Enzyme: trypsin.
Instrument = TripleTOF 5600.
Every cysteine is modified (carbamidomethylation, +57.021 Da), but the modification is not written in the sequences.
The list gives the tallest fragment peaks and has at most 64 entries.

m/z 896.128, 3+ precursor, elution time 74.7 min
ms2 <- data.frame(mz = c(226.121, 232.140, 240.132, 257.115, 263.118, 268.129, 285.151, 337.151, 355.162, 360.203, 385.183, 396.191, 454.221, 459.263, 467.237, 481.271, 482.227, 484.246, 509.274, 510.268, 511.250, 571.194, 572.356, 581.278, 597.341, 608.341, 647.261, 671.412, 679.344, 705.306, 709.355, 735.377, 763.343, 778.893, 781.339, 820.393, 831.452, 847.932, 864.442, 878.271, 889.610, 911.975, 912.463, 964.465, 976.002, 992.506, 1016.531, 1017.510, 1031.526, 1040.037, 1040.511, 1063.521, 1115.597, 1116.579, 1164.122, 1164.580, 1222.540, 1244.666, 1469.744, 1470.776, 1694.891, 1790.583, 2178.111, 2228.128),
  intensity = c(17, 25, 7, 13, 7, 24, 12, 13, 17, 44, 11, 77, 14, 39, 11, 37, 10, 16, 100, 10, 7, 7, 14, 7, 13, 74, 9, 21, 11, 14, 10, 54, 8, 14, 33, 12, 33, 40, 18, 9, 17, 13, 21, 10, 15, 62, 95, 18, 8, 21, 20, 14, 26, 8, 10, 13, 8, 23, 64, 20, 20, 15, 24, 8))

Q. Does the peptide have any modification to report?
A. Yes, it is modified: cyclisation to pyroglutamate on the N-terminus.

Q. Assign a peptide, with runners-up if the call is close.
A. (-17.03)-QGVQIVQQQPQPQEVGQCVLVQGR (confidence 0.99)

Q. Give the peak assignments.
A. 226.121 [internal QP]; 232.140 [y2]; 240.132 [a3]; 268.129 [b3]; 337.151 [internal PQE-H2O]; 355.162 [internal PQE]; 360.203 [y3]; 385.183 [internal QQQ]; 396.191 [b4]; 459.263 [y4]; 509.274 [b5]; 511.250 [internal PQEVG]; 572.356 [y5]; 608.341 [b6]; 671.412 [y6]; 679.344 [internal PQPQEV]; 735.377 [y13^2]; 831.452 [y7]; 847.932 [y15^2]; 864.442 [b8]; 911.975 [y16^2]; 976.002 [y17^2]; 992.506 [b9]; 1016.531 [y9]; 1031.526 [y18-NH3^2]; 1040.037 [y18^2]; 1115.597 [y10]; 1244.666 [y11]; 1469.744 [y13]; 1694.891 [y15]; 2178.111 [y19]; 2228.128 [b20]

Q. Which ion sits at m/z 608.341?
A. m/z 608.341, ion b6, the first 6 residues (QGVQIV), charge 1+.

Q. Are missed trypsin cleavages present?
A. There are none.

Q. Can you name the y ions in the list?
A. y2, y3, y4, y5, y6, y7, y9, y10, y11, y13, y15, y16, y17, y18 and y19.

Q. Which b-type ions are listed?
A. b3, b4, b5, b6, b8, b9 and b20.